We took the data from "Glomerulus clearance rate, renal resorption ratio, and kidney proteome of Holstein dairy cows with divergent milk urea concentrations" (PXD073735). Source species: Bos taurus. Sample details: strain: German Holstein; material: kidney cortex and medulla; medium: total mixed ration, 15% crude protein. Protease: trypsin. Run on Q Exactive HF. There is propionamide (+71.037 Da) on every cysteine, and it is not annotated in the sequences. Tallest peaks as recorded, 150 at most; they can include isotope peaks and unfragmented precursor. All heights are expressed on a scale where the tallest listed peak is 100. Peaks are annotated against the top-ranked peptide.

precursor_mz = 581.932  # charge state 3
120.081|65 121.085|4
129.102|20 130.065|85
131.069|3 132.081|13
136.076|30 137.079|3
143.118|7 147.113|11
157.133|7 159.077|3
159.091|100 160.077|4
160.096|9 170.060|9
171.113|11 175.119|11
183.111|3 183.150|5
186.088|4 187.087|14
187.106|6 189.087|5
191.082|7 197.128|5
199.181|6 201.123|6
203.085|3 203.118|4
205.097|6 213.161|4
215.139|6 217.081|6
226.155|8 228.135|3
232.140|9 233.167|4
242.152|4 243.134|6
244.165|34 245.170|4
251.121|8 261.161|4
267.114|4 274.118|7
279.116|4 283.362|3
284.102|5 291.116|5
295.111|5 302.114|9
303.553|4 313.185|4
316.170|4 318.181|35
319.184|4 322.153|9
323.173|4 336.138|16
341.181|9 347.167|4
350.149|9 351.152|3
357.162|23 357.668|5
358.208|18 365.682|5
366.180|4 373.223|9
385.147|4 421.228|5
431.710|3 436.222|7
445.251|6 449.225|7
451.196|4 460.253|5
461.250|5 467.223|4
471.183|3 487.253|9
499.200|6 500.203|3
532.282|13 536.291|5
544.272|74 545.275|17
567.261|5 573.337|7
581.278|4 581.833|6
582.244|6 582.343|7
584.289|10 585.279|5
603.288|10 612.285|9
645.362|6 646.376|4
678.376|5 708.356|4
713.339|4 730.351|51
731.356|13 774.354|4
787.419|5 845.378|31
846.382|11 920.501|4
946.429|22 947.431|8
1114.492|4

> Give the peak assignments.
- 147.11: y1 +K
- 244.17: y2 +P
- 358.21: y3 +N
- 487.25: y4 +E
- 544.27: y5 +G
- 730.35: y6 +W
- 365.68: y6++
- 845.38: y7 +D
- 946.43: y8 +T
- 171.11: b2 +LG
- 318.18: b3 +F
- 449.23: b4 +M
- 612.29: b5 +Y
- 129.10: y1-H2O
- 226.16: y2-H2O
- 341.18: y3-NH3
- 1114.49: y9-H2O
- 143.12: a2
- 421.23: a4
- 584.29: a5
- 189.09: int(TD-CO)
- 205.10: int(GF)
- 217.08: int(TD)
- 251.12: int(FM-CO)
- 267.11: int(MY-CO)
- 274.12: int(DW-CO)
- 279.12: int(FM)
- 295.11: int(MY)
- 302.11: int(DW)
- 322.15: int(YW-CO)
- 336.14: int(GFM)
- 350.15: int(YW)
- 451.20: int(YWT)
- 499.20: int(GFMY)
- 120.08: immonium F
- 136.08: immonium Y
- 159.09: immonium W
- 121.09: immonium F isotope
- 137.08: immonium Y isotope
- 160.10: immonium W isotope
- 245.17: y2 isotope
- 319.18: b3 isotope
- 351.15: int(YW) isotope
- 366.18: y6++ isotope
- 500.20: int(GFMY) isotope
- 545.28: y5 isotope
- 731.36: y6 isotope
- 846.38: y7 isotope
- 947.43: y8 isotope

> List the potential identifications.
LGFMYWTDWGENPK (prob. 99%)

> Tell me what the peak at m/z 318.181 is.
m/z 318.181 is assigned as b3, that is, the first 3 residues (LGF), charge 1+.

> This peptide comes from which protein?
Low-density lipoprotein receptor-related protein 2 (LRP2, F1N6H1), residues 4193 to 4206.

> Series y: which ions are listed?
y1, y2, y3, y4, y5, y6, y7 and y8.